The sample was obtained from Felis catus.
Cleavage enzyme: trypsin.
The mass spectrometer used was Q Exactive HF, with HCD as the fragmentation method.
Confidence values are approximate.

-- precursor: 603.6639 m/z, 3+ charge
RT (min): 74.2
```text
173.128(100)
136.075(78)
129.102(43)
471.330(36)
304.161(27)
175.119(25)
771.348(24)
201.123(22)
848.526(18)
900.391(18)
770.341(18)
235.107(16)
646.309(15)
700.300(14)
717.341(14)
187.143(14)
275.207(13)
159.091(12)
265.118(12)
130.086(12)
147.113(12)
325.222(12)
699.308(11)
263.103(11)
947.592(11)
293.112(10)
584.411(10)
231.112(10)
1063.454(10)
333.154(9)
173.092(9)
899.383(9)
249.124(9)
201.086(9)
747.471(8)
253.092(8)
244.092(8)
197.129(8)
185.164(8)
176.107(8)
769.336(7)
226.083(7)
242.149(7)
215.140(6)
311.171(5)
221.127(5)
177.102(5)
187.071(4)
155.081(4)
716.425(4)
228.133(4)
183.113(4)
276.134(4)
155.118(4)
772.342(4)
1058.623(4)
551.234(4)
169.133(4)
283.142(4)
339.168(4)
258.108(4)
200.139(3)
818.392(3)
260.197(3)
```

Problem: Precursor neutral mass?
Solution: 1807.970 Da, calculated as (m/z − 1.00728) × 3.

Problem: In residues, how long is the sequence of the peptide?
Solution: A total of 16 residues.

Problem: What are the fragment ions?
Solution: y1 +K 147.113, y2 +K 275.207, y4 +PV 471.330, y5 +L 584.411, y6 +Y 747.471, y7 +T 848.526, y8 +V 947.592, b2 +SL 201.123, y1-H2O 129.102, y1-NH3 130.086, y9-NH3 1058.623, b2-H2O 183.113, a2 173.128, AEG internal 258.108, PVK internal 325.222, GFQ internal 333.154, Y immonium 136.075

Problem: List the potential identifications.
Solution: SLEAEGFQVTYLPVKK (prob. 0.99)

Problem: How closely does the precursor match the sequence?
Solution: Taking 603.6646 as the calculated m/z, the error equals -1.2 ppm.

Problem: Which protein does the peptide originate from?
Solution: cysteine desulfurase (NFS1, A0ABI7ZVE7), residues 165 to 180.

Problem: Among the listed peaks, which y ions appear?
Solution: y1, y2, y4, y5, y6, y7 and y8.

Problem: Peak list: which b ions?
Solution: b2.